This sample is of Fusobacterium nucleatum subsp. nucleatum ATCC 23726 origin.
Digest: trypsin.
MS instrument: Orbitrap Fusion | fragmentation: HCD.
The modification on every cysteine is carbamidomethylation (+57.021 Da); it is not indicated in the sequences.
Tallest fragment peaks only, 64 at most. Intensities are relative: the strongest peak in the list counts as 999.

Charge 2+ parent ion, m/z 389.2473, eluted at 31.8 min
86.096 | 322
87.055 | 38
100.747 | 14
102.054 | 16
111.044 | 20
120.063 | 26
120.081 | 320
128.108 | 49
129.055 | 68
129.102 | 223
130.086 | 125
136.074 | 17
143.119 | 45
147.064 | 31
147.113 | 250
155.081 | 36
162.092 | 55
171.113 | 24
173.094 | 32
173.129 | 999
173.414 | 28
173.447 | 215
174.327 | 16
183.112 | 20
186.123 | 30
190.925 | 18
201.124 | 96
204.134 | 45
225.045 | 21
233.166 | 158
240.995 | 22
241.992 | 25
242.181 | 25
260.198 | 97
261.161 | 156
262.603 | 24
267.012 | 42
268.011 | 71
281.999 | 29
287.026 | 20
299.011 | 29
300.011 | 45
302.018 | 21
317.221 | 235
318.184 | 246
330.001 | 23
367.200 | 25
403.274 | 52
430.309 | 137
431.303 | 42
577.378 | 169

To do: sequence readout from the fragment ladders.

Given a precursor m/z of 389.2473 and a charge of 2+, the neutral mass equals 776.480 Da.

The y ladder begins at 19.018 (water plus a proton) and is read from the C-terminus:
y1 147.113: +128.095 = K
y2 260.198: +113.085 = L/I
y3 317.221: +57.023 = G
y4 430.309: +113.088 = L/I
y5 577.378: +147.069 = F
Taking the last y ion from MH+ leaves 200.11 = perhaps L/I + S, or T + V (order unknown)

These singly charged ions give only part of the sequence: [gap 200.11]FLGLK. Mass does not tell L from I, so L stands for either.

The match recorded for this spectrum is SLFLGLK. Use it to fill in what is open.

Gap 200.11 -> SL (200.116)
Its calculated mass is 776.480 Da, and the precursor gives 776.480.

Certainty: good, 95%
Peak identities:
  86.096 imm. L/I
  120.081 imm. F
  129.102 y1-H2O
  130.086 y1-NH3
  143.119 int. LG-CO
  147.113 y1
  171.113 int. LG
  173.129 a2
  183.112 b2-H2O
  201.124 b2
  233.166 int. LF-CO
  260.198 y2
  261.161 int. LF
  317.221 y3
  318.184 int. FLG
  430.309 y4
  577.378 y5